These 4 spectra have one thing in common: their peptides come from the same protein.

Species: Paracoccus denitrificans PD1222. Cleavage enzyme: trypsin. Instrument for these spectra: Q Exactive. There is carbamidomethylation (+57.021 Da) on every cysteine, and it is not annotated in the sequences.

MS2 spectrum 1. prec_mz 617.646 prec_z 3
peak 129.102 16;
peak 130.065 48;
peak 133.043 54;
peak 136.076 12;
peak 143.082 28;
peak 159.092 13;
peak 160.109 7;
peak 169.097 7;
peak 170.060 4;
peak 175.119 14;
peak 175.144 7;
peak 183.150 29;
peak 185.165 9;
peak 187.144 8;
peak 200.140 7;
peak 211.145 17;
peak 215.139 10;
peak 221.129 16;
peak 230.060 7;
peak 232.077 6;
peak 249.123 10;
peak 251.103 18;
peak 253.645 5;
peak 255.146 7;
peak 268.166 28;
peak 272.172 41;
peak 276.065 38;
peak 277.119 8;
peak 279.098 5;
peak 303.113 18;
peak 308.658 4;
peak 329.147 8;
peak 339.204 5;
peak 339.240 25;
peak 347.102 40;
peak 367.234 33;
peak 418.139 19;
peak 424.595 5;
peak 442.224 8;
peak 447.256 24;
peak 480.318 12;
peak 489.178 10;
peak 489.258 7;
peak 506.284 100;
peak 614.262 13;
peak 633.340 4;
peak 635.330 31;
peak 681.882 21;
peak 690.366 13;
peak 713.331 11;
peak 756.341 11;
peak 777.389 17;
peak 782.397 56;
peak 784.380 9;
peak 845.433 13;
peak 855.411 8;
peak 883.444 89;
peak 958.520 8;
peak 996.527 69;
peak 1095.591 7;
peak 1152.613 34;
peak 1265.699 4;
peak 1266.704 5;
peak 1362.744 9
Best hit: AACDAPLGVITFEPHPR
Reliability: almost certain, 99%
Peak annotations: [(133.043, "immonium C(cam)"), (143.082, "b2+"), (169.097, "int(AP)"), (175.119, "y1+"), (183.150, "int(PL-CO)"), (187.144, "int(IT-CO)"), (211.145, "int(PL)"), (215.139, "int(IT)"), (221.129, "int(TF-CO)"), (232.077, "int(AC)"), (249.123, "int(TF)"), (253.645, "y4++"), (255.146, "y2-NH3+"), (268.166, "int(PLG)"), (272.172, "y2+"), (276.065, "int(CD)"), (277.119, "int(FE)"), (303.113, "b3+"), (339.204, "int(APLG)"), (347.102, "int(ACD)"), (367.234, "int(PLGV)"), (418.139, "b4+"), (442.224, "y7++"), (480.318, "int(PLGVI)"), (489.178, "b5+"), (489.258, "y4-NH3+"), (506.284, "y4+"), (635.330, "y5+"), (681.882, "y12++"), (756.341, "b8+"), (782.397, "y6+"), (855.411, "b9+"), (883.444, "y7+"), (996.527, "y8+"), (1095.591, "y9+"), (1152.613, "y10+"), (1265.699, "y11+"), (1266.704, "y11+ isotope"), (1362.744, "y12+")]

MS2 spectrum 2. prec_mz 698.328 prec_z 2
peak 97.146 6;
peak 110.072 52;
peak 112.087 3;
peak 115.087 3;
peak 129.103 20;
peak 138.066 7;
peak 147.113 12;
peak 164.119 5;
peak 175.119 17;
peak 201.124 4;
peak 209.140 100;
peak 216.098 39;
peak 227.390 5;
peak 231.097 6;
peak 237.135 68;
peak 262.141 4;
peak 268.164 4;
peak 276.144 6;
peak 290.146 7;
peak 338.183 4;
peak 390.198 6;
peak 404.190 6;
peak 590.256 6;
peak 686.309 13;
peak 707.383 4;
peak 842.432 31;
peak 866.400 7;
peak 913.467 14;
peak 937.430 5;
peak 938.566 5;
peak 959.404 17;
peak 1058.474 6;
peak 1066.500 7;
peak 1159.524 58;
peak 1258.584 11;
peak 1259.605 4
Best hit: HVTVGTDFCFGR
Reliability: almost certain, 99%
Peak annotations: [(110.072, "immonium H"), (112.087, "immonium R-NH3"), (175.119, "y1+"), (201.124, "int(VT)"), (209.140, "a2+"), (237.135, "b2+"), (338.183, "b3+"), (686.309, "y5+"), (959.404, "y8+"), (1058.474, "y9+"), (1159.524, "y10+"), (1258.584, "y11+")]

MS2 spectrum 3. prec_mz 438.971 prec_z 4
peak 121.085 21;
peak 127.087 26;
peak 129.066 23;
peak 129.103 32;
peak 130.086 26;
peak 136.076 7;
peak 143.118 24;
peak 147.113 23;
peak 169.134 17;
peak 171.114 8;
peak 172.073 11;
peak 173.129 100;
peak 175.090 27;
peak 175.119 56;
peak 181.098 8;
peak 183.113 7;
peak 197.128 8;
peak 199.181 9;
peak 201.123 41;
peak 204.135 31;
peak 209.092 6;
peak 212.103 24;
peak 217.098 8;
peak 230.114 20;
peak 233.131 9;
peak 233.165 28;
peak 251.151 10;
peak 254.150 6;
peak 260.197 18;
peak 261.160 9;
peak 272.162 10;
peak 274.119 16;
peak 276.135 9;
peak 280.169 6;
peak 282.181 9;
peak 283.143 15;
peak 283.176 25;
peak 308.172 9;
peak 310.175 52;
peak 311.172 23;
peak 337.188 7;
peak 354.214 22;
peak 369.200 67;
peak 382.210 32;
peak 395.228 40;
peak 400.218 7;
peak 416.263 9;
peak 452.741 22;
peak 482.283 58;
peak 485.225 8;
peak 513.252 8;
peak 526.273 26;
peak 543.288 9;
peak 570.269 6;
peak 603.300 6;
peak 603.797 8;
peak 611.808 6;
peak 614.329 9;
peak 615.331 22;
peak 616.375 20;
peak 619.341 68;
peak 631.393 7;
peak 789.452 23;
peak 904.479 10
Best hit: GATVAMGNFDGIHLGHR
Reliability: almost certain, 99%
Peak annotations: [(129.066, "b2+"), (143.118, "int(VA-CO)"), (171.114, "int(VA)"), (172.073, "int(GN)"), (173.129, "int(TV-CO)"), (175.119, "y1+"), (183.113, "int(TV-H2O)"), (201.123, "int(TV)"), (212.103, "b3-H2O+"), (230.114, "b3+"), (233.131, "y4-NH3++"), (251.151, "int(IH)"), (254.150, "int(ATV-H2O)"), (272.162, "int(ATV)"), (308.172, "int(GIH)"), (310.175, "y5++"), (311.172, "b4-H2O+"), (369.200, "y3+"), (382.210, "b5-H2O+"), (395.228, "y7++"), (400.218, "b5+"), (452.741, "y8++"), (482.283, "y4+"), (513.252, "b6-H2O+"), (526.273, "y9++"), (570.269, "b7-H2O+"), (603.300, "y11-NH3++"), (603.797, "y11-NH3++ isotope"), (611.808, "y11++"), (619.341, "y5+"), (789.452, "y7+"), (904.479, "y8+")]

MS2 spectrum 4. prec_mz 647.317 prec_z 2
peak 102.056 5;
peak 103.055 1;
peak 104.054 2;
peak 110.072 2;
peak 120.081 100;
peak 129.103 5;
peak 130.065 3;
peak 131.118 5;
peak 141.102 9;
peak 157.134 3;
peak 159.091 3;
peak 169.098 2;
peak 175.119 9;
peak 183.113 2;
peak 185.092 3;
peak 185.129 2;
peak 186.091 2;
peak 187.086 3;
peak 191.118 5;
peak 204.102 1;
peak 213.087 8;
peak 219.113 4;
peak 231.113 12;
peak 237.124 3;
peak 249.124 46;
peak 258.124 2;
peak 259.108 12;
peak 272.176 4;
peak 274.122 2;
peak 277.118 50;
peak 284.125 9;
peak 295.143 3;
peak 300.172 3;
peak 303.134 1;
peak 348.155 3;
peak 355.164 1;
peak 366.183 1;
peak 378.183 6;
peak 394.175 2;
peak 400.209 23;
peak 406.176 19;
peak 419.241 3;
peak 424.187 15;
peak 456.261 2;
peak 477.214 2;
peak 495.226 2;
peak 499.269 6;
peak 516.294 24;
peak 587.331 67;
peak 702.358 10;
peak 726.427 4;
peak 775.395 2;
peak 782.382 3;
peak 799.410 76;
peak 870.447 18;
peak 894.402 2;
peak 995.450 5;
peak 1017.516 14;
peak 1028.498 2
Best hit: EFFAPDAPPFR
Reliability: almost certain, 99%
Peak annotations: [(102.056, "a1+"), (120.081, "immonium F"), (141.102, "int(AP-CO)"), (169.098, "int(AP)"), (175.119, "y1+"), (185.092, "int(PD-CO)"), (191.118, "int(FA-CO)"), (213.087, "int(PD)"), (219.113, "int(FA)"), (249.124, "a2+"), (259.108, "b2-H2O+"), (277.118, "b2+"), (284.125, "int(APD)"), (295.143, "int(FF)"), (355.164, "int(APDA)"), (366.183, "int(FFA)"), (400.209, "y7++"), (406.176, "b3-H2O+"), (419.241, "y3+"), (424.187, "b3+"), (477.214, "b4-H2O+"), (495.226, "b4+"), (499.269, "y4-NH3+"), (516.294, "y4+"), (587.331, "y5+"), (702.358, "y6+"), (782.382, "y7-NH3+"), (799.410, "y7+"), (870.447, "y8+"), (1017.516, "y9+")]

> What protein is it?
Riboflavin biosynthesis protein (Pden_3662, A1B885).

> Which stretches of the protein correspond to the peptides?
GATVAMGNFDGIHLGHR (16-32), AACDAPLGVITFEPHPR (40-56), EFFAPDAPPFR (57-67), HVTVGTDFCFGR (116-127).

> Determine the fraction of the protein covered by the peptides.
57 of 309 amino acid residues (18%).